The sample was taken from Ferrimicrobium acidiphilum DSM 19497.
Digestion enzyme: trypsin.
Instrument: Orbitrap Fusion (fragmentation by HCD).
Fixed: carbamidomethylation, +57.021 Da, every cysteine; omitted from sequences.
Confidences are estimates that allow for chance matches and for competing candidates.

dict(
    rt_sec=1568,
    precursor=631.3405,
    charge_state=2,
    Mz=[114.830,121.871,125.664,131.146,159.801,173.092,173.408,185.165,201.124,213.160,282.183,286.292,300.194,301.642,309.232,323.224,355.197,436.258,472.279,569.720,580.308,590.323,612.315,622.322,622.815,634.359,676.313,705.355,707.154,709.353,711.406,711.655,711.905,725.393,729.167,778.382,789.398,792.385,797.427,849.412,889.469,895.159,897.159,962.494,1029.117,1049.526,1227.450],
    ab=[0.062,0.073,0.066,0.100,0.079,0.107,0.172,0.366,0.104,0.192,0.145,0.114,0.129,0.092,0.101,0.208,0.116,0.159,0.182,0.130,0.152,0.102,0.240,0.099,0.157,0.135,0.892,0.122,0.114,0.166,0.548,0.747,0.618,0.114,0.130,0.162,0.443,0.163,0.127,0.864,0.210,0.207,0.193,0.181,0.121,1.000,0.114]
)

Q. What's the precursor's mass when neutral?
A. 1260.666 Da, where the mass equals 2 times (m/z − 1.00728).

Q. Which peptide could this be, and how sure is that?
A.
1. LVSLGSDTGGSIR (confidence 99%)

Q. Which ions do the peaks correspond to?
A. {"590.323": "y6+", "705.355": "y7+", "792.385": "y8+", "849.412": "y9+", "962.494": "y10+", "1049.526": "y11+", "213.160": "b2+", "300.194": "b3+", "282.183": "b3-H2O+", "185.165": "a2+"}

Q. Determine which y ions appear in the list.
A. y6, y7, y8, y9, y10 and y11.

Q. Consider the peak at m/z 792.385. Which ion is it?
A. m/z 792.385 = y8+; the last 8 residues (SDTGGSIR), charge 1+.